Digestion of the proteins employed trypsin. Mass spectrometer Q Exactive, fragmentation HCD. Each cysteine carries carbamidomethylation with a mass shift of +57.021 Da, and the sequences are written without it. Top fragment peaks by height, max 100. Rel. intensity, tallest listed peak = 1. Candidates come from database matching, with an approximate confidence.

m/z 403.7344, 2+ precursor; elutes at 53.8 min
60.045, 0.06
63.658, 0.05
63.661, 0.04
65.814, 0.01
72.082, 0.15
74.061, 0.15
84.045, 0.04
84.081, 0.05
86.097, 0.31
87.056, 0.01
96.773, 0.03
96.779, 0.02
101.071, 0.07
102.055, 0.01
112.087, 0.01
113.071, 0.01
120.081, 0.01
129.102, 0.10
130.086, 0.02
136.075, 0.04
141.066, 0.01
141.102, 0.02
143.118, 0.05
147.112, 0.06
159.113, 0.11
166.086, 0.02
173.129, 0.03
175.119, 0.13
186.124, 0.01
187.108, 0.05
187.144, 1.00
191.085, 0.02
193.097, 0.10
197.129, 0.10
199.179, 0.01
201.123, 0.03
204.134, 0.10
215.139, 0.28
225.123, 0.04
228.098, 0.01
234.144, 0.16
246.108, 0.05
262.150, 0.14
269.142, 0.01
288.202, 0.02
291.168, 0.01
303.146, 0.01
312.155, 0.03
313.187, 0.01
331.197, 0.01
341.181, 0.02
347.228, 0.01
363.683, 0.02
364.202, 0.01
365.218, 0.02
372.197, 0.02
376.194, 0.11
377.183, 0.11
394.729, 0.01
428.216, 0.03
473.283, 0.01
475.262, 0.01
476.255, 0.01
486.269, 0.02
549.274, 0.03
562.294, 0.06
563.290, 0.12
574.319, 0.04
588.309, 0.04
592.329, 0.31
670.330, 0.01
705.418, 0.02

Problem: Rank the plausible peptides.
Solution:
- TLSGTISK	almost certain

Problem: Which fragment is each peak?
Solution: 60.045 [imm(S)], 74.061 [a(1)], 84.081 [imm(K-NH3)], 86.097 [imm(L/I)], 129.102 [y(1)-H2O], 130.086 [y(1)-NH3], 147.112 [y(1)], 173.129 [internal LS-CO], 187.144 [a(2)], 197.129 [b(2)-H2O], 201.123 [internal LS], 215.139 [b(2)], 228.098 [internal SGT-H2O], 234.144 [y(2)], 246.108 [internal SGT], 341.181 [b(4)-H2O], 347.228 [y(3)], 394.729 [precursor-H2O²⁺], 574.319 [y(6)-H2O], 592.329 [y(6)], 705.418 [y(7)]